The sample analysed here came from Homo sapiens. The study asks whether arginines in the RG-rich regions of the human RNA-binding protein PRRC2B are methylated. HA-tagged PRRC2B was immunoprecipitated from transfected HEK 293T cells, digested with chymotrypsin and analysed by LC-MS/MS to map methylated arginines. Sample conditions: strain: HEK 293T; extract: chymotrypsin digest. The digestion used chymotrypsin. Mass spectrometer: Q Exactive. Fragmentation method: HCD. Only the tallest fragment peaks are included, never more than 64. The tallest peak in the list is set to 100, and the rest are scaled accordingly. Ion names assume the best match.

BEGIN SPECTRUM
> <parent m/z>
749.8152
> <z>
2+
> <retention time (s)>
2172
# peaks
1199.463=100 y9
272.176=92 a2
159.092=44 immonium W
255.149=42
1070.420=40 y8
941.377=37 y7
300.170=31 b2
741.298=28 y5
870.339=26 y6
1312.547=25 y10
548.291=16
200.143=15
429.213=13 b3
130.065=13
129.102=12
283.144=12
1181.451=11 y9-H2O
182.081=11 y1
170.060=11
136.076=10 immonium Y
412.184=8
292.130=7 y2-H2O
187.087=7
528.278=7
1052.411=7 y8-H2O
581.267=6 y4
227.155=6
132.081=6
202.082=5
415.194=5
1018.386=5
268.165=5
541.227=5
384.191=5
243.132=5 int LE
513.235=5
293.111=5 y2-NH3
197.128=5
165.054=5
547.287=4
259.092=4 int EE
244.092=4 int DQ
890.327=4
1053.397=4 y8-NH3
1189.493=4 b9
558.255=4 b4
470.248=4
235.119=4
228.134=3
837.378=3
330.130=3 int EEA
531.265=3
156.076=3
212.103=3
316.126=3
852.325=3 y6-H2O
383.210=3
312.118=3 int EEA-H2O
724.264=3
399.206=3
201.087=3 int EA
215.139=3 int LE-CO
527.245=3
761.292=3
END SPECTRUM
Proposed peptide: WLEEAEC[Carbamidomethyl]RDQY - firm, 99%
Mods: carbamidomethylation on C7; Molecular formula: C64H91N17O23S; Bonds covered: 9 of 10; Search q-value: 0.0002; Protein: Eukaryotic translation initiation factor 3 subunit B (EIF3B, P55884); Residues: 296-306; Species: Homo sapiens